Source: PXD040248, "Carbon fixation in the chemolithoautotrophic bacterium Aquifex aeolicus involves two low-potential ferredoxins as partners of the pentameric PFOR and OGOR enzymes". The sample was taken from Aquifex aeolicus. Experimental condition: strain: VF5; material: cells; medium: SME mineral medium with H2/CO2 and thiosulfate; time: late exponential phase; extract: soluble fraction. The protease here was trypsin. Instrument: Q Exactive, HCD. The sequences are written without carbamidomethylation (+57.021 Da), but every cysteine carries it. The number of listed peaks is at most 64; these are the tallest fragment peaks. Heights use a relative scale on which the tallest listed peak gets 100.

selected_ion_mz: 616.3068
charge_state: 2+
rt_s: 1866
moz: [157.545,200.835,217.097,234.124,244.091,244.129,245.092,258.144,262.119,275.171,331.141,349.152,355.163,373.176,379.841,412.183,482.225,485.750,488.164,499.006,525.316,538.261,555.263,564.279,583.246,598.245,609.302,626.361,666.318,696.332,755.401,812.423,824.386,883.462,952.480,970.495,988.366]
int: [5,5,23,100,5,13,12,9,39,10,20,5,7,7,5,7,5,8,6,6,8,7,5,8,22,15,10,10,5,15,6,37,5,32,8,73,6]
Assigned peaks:
234.124 → a2
245.092 → b2-NH3
258.144 → y2-NH3
262.119 → b2
275.171 → y2
331.141 → b3-H2O
349.152 → b3
485.750 → y9^2+
525.316 → y4
626.361 → y5
755.401 → y6
812.423 → y7
883.462 → y8
952.480 → y9-H2O
970.495 → y9
Leading candidate: NFSAGETHIQK
Match confidence: very high, 99%
Also possible: n/a
Modifications: none; Chemical formula: C53H82N16O18; Calculated mass: 1230.5993 Da; Share of listed intensity explained: 66%; Backbone bonds with an ion: 7 of 10; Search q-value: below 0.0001; Protein: CRISPR-associated protein Cmr3 (aq_386, O66707); Residues: 19-29; Residues the ladder does not order: N1-F2, H8-I9, Q10-K11